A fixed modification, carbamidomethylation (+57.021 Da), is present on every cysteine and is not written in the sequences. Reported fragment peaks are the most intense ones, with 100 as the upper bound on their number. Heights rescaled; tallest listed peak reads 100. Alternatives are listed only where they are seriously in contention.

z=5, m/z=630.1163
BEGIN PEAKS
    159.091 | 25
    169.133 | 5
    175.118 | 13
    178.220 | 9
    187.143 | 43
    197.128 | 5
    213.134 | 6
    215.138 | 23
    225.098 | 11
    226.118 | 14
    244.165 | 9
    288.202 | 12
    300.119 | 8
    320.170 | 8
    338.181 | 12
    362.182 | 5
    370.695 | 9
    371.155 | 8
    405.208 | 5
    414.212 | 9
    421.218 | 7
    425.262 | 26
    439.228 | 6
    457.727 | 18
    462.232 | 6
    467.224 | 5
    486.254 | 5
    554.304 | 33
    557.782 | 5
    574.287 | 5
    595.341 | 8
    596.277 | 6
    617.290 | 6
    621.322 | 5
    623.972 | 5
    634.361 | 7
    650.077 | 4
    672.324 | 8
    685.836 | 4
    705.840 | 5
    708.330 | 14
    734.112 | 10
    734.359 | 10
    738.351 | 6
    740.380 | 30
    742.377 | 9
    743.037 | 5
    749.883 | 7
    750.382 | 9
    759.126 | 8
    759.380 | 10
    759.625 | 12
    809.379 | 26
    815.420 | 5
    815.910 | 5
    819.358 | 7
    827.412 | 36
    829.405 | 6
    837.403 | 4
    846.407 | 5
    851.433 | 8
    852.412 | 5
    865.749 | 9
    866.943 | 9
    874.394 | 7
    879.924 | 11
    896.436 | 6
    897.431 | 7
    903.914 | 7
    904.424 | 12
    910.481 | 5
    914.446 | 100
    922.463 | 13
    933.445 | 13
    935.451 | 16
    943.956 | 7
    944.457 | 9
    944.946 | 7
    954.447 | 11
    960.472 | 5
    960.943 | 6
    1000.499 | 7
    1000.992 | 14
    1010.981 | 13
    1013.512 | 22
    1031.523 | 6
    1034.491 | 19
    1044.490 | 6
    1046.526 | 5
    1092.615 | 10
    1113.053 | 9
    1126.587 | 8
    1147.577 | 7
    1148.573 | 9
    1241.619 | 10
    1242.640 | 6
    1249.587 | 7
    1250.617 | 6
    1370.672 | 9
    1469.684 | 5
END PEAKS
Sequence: LTLSHPSDAPQIQEMKEDLVSSWEHIR
Confidence: 99%
Modified residues: none
Monoisotopic mass: 3145.5502 Da
Precursor mass error: -1.6 ppm
Share of listed intensity explained: 67%
Backbone bonds with an ion: 21 of 26
From protein: Spectrin alpha chain, erythrocytic 1 (SPTA1, P02549)
Residues: 330-356
Organism: Homo sapiens
Order taken from the database: L1-T2, L3-H5, S7-D8, P10-Q11
What each peak is: 159.09: imm(W), 175.12: y1, 187.14: a2, 197.13: b2-H2O, 213.13: y3²⁺, 215.14: b2, 225.10: internal SH, 226.12: internal PQ, 288.20: y2, 300.12: internal PSD, 320.17: internal LSH-H2O, 338.18: internal LSH, 362.18: y5-NH3²⁺, 370.70: y5²⁺, 371.16: internal PSDA, 405.21: y6-H2O²⁺, 414.21: y6²⁺, 425.26: y3, 439.23: internal TLSH, 457.73: y7²⁺, 486.25: internal KEDL, 554.30: y4, 574.29: b11²⁺, 621.32: y10²⁺, 685.84: y11²⁺, 740.38: y5, 742.38: y18³⁺, 749.88: y12²⁺, 750.38: b14-H2O²⁺, 759.38: b14²⁺, 815.91: b15-H2O²⁺, 827.41: y6, 851.43: b8, 865.75: y22³⁺, 879.92: y14²⁺, 896.44: y7-H2O, 897.43: y7-NH3, 914.45: y7, 922.46: b9, 935.45: y15-NH3²⁺, 943.96: y15²⁺, 944.46: b17-H2O²⁺, 944.95: b17-NH3²⁺, 1000.50: y16²⁺, 1010.98: b18²⁺, 1013.51: y8, 1113.05: y18²⁺, 1126.59: y9, 1147.58: b11, 1148.57: y19²⁺, 1241.62: y10, 1242.64: b12-H2O, 1249.59: y21²⁺, 1370.67: y11

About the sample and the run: Organism of origin: Homo sapiens. The sample: material: retinal pigment epithelium, organelle-enriched fraction; clinical group: early AMD (Minnesota Grading System stage 2). The protein sample was treated with trypsin for digestion. Instrument of acquisition: Orbitrap Fusion Lumos.